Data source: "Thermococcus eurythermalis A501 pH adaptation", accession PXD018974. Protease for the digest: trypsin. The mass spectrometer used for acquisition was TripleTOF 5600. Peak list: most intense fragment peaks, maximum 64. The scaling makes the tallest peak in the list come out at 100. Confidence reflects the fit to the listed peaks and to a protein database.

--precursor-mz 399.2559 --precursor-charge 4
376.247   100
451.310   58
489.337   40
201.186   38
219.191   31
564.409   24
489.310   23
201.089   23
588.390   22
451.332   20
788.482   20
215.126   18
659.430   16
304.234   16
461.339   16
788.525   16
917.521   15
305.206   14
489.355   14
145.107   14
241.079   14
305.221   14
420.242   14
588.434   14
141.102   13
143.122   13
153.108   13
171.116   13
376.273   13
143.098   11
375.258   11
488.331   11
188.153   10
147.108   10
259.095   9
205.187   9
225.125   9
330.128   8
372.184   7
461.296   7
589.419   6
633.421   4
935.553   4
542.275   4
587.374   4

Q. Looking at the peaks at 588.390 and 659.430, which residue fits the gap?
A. The separation is 71.040, consistent with alanine (A) at residue mass 71.037.

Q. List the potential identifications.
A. (itraq8)-AIVAEEILK(itraq8)
Confidence: confident, 99%

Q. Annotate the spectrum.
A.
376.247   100 b1
451.310   58 y1
489.337   40 b2
201.186   38 ?
219.191   31 ?
564.409   24 y2
489.310   23 ?
201.089   23 AE internal
588.390   22 b3
451.332   20 ?
788.482   20 b5
215.126   18 ?
659.430   16 b4
304.234   16 ?
461.339   16 a2
788.525   16 y4-H2O
917.521   15 b6
305.206   14 tag ion
489.355   14 ?
145.107   14 ?
241.079   14 EE-H2O internal
305.221   14 ?
420.242   14 ?
588.434   14 ?
141.102   13 ?
143.122   13 ?
153.108   13 ?
171.116   13 VA internal
376.273   13 ?
143.098   11 ?
375.258   11 ?
488.331   11 ?
188.153   10 ?
147.108   10 ?
259.095   9 EE internal
205.187   9 ?
225.125   9 ?
330.128   8 AEE internal
372.184   7 ?
461.296   7 ?
589.419   6 ?
633.421   4 ?
935.553   4 y5
542.275   4 ?
587.374   4 ?

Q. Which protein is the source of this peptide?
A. Uncharacterized protein (TEU_11310, A0A097QWL5), residues 200 to 208.

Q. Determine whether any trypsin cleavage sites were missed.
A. It has none.